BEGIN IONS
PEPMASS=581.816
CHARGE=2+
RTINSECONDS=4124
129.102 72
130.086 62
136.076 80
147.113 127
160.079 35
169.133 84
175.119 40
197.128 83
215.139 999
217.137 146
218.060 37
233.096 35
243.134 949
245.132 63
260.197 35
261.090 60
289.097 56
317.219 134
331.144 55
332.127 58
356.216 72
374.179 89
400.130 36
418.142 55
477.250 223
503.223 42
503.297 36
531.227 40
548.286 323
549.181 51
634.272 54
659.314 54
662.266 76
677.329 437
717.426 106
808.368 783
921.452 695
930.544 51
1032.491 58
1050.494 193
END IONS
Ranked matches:
1. MTNVTLSALGR, probability 0.90
Modified residues: none
Cleavages seen: 4 of 10
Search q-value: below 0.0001
Protein: Transcriptional regulator (Rmet_3937, Q1LGC1)
Taxon: Cupriavidus metallidurans
Precursor neutral mass: 1161.617 Da
Peaks accounted for: y1 at 175.119, b2 at 233.096, y5 at 503.297, y7 at 717.426, y9 at 930.544
Likely interfering peptide: LEIMEAC(+57.02)GIK (2+), giving y1 at 147.113, b2 at 243.134, y2 at 260.197, y3 at 317.219, b3 at 356.216, y4 at 477.250, y5 at 548.286, y6 at 677.329, y7 at 808.368, y8 at 921.452, y9 at 1050.494

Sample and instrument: The material is from Cupriavidus metallidurans CH34. Protein digestion was performed with trypsin. These are HCD spectra acquired on Orbitrap Exploris 480.